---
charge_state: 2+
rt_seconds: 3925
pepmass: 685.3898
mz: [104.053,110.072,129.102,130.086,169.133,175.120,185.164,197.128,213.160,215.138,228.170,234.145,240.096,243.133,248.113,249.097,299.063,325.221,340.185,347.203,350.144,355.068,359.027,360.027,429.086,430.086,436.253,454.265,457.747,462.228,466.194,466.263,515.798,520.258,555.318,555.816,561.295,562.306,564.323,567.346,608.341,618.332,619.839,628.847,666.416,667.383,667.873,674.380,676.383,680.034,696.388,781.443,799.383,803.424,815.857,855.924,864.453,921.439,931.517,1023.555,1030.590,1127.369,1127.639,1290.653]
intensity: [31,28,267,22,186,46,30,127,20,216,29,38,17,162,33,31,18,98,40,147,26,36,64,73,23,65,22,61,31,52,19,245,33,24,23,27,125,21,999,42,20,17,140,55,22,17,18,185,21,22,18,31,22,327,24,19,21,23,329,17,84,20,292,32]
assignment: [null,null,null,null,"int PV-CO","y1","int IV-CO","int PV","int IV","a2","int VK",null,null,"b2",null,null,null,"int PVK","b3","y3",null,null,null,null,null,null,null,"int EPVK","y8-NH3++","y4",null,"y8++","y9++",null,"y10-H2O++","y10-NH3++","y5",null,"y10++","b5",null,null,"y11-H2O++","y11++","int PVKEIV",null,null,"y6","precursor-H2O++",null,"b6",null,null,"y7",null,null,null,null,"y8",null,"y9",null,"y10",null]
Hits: {"IEPVKEIVDTAR": "very high"}
Share of listed intensity explained: 78%
Species: Bacillus atrophaeus
Residues whose order the peaks leave open: T10-A11

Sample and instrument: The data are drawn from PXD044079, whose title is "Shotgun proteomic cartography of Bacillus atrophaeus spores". Sample from Bacillus atrophaeus ATCC 9372. Sample details: strain: ATCC 9372; material: spores; extract: SDS-PAGE single band, trypsin digest. Digestion: trypsin. Acquisition instrument: Q Exactive HF.